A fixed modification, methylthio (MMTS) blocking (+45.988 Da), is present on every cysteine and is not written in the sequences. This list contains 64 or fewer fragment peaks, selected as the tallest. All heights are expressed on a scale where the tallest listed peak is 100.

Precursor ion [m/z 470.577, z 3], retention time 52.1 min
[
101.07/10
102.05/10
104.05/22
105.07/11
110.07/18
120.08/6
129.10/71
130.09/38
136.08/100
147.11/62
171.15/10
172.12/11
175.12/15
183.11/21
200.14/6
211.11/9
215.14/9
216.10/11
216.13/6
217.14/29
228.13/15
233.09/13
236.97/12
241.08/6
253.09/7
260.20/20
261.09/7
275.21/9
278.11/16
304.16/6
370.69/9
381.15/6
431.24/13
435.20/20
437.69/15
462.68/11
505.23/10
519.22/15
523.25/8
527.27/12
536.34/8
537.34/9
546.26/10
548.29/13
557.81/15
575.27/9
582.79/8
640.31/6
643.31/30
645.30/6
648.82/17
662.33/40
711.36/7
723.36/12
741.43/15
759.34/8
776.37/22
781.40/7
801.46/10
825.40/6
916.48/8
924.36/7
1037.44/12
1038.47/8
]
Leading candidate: LNEHDHQYLIK [very high, 99%]
PTMs: none; Theoretical neutral mass: 1408.7099 Da; Share of listed intensity explained: 48%; Bonds covered: 9 of 10; Source protein: ER membrane protein complex subunit 1 (EMC1, P25574); Position in protein: 385-395; Species: Saccharomyces cerevisiae; Precursor neutral mass: 1408.709 Da
Peak labels:
  101.07 imm Q
  102.05 imm E
  110.07 imm H
  129.10 y1-H2O
  130.09 y1-NH3
  136.08 imm Y
  147.11 y1
  200.14 a2
  211.11 b2-NH3
  228.13 b2
  260.20 y2
  381.15 NEH internal
  437.69 b7++
  519.22 b8++
  527.27 y8++
  536.34 y4
  582.79 y9-H2O++
  640.31 y10-NH3++
  648.82 y10++
  801.46 y6
  916.48 y7
  1037.44 b8

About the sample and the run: Derived from Saccharomyces cerevisiae. The sample: material: whole cell lysate, affinity pulldown eluate; medium: YPD; time: mid-exponential phase. Digestion was done with trypsin. What were the spectra measured on? Q Exactive.